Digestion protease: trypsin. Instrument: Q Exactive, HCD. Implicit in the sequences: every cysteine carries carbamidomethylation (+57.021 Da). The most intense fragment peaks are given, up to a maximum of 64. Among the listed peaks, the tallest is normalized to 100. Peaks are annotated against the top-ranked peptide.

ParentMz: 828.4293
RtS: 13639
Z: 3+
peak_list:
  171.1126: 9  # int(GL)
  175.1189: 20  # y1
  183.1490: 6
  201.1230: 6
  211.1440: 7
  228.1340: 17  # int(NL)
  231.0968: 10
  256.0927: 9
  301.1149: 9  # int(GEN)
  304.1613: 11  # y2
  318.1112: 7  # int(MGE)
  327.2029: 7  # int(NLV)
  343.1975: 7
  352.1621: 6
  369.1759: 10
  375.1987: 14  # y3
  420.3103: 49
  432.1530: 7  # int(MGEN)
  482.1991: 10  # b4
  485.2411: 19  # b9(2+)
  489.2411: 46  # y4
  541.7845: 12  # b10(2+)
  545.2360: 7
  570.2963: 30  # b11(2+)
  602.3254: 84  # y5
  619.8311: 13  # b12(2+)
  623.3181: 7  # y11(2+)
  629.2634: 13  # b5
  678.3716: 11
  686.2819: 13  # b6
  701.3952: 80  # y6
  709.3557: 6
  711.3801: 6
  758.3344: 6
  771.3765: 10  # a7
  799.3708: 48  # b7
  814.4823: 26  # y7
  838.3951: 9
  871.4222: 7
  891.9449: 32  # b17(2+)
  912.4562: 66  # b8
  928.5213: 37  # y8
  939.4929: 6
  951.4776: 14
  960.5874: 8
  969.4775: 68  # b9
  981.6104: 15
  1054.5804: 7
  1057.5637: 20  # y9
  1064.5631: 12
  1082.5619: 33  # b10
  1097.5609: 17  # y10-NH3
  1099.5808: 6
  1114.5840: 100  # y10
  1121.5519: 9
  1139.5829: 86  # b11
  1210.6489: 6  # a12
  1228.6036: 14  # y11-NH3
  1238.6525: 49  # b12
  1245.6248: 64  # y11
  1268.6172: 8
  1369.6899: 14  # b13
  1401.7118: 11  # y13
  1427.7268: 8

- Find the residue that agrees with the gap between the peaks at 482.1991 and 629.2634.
  The match is phenylalanine (F): gap 147.0643, residue mass 147.0684.

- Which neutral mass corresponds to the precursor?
  Taking the proton mass 1.00728 off the m/z and then multiplying by 3 gives 2482.266 Da.

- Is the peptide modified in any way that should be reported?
  Yes, the peptide has acetylation on the N-terminus.

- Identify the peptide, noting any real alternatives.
  [Acetyl]-SQSHFGLIGLGVMGENLVLNAER, very high
Likely co-fragmented peptide: TEFDVILESFDAAAK, 2+, precursor 828.41. Ions: b2 231.10, y7 709.36, y8 838.40, y9 951.48, y10 1064.56